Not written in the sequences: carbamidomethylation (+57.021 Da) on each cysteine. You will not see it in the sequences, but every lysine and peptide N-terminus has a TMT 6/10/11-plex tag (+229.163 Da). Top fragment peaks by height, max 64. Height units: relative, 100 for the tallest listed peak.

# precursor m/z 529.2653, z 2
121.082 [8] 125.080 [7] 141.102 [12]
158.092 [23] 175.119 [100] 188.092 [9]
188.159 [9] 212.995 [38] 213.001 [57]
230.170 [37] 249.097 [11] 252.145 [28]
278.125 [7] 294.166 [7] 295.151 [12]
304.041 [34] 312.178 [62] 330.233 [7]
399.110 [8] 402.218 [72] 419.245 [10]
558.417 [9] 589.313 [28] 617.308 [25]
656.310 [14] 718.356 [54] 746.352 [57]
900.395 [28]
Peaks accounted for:
158.09	y1-NH3
175.12	y1
230.17	whole tag
294.17	y2-H2O
295.15	y2-NH3
312.18	y2
402.22	b2
589.31	a4
617.31	b4
656.31	y5
718.36	a5
746.35	b5
Leading candidate: GDQSEHR
Certainty: 98%
Mods: only the fixed ones
Monoisotopic mass: 1056.5151 Da
Precursor mass error: +0.9 ppm
Cleavages seen: 4 of 6
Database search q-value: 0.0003
From protein: Glycine N-methyltransferase (Gnmt, Q9QXF8)
Protein positions: 149-155
Protein's organism: Mus musculus
Neutral mass: 1056.516 Da

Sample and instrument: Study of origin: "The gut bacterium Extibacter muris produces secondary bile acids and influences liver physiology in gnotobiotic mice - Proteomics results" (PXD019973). Taxon: Mus musculus. Sample details: material: liver. The proteins underwent trypsin digestion. Instrument = Q Exactive HF.